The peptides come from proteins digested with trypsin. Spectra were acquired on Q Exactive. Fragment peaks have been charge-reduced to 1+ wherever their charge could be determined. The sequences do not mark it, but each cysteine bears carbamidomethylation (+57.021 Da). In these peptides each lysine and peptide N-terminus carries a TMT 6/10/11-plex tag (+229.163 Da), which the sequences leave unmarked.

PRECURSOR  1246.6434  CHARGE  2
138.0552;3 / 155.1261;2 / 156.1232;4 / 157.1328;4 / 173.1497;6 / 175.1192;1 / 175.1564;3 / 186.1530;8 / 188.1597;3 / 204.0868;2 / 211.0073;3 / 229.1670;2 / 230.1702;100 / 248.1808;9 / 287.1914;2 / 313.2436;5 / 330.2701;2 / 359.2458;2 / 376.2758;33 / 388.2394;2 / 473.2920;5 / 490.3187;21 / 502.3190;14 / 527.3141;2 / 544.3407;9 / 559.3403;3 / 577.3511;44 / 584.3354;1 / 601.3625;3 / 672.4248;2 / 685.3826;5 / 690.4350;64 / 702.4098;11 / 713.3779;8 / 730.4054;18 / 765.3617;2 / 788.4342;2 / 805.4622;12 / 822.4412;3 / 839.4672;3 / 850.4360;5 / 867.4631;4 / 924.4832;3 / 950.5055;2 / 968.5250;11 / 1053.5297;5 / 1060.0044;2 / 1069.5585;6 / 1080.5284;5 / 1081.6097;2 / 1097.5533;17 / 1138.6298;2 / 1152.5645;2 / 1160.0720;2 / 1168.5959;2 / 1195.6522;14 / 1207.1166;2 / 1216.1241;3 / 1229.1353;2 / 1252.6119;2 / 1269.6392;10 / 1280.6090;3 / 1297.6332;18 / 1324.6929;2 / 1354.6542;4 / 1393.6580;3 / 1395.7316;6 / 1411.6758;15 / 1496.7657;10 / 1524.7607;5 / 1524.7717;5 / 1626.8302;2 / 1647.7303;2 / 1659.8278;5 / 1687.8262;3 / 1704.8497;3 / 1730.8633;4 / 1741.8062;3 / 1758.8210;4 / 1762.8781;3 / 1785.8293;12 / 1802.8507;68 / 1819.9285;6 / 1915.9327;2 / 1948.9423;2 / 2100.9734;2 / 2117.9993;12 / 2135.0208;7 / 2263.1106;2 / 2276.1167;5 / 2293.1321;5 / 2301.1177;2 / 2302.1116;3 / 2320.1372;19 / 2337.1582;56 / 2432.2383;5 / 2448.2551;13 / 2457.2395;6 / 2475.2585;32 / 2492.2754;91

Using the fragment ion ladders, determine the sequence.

Taking the precursor at m/z 1246.6434 with its charge of 2+, we get a neutral mass of 2491.272 Da.

y ladder, starting at 19.018 for water plus a proton, read from the C-terminus:
y1 376.2758: +357.2580 = K(+229.16)
y2 490.3187: +114.0429 = N
y3 577.3511: +87.0324 = S
y4 690.4350: +113.0839 = L/I
y5 805.4622: +115.0272 = D
y7 1081.6097: +276.1475 = a gap, perhaps L/I + Y
y8 1138.6298: +57.0201 = G
y9 1195.6522: +57.0224 = G
y10 1324.6929: +129.0407 = E
y11 1395.7316: +71.0387 = A
y12 1524.7717: +129.0401 = E
y14 1762.8781: +238.1064 = a gap, perhaps H + T
y(n) 1948.9423: +186.0642 = a gap, perhaps W, or A + D, or E + G
The gap from the last y ion to the whole peptide (MH+) is 543.34, which corresponds to residues not identified by this step

The b ions, taken from the N-terminus, build up from a proton (1.007):
b1 287.1914: +286.1841 = G with the terminal +229.16
b2 388.2394: +101.0480 = T
b3 544.3407: +156.1013 = R
b4 601.3625: +57.0218 = G
b5 730.4054: +129.0429 = E
b6 867.4631: +137.0577 = H
b8 1097.5533: +230.0902 = a gap, perhaps E + T, or M + V
b9 1168.5959: +71.0426 = A
b10 1297.6332: +129.0373 = E
b11 1354.6542: +57.0210 = G
b12 1411.6758: +57.0216 = G
b13 1524.7607: +113.0849 = L/I
b14 1687.8262: +163.0655 = Y
b15 1802.8507: +115.0245 = D
b16 1915.9327: +113.0820 = L/I
Whole peptide (MH+, less water) minus the last b ion: 558.34 = residues not identified by this step

The complement of y 1524.7717 lies 101.05 from b 867.4631: T

The matched peptide is GTRGEHTEAEGGIYDISNK, calculated mass 2491.271 Da. The mass differences alone cannot distinguish L from I.

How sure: 99%
Matched peaks:
230.17,cleaved tag
287.19,b1
359.25,y1-NH3
376.28,y1
388.24,b2
473.29,y2-NH3
490.32,y2
527.31,b3-NH3
544.34,b3
559.34,y3-H2O
577.35,y3
584.34,b4-NH3
601.36,b4
672.42,y4-H2O
690.44,y4
702.41,a5
713.38,b5-NH3
730.41,b5
788.43,y5-NH3
805.46,y5
839.47,a6
850.44,b6-NH3
867.46,b6
950.51,b7-H2O
1069.56,a8
1080.53,b8-NH3
1081.61,y7
1097.55,b8
1138.63,y8
1168.60,b9
1195.65,y9
1269.64,a10
1280.61,b10-NH3
1297.63,b10
1324.69,y10
1354.65,b11
1393.66,b12-H2O
1395.73,y11
1411.68,b12
1496.77,a13
1524.76,b13
1524.77,y12
1659.83,a14
1687.83,b14
1762.88,y14
1785.83,b15-NH3
1802.85,b15
1915.93,b16
1948.94,y16
2492.28,parent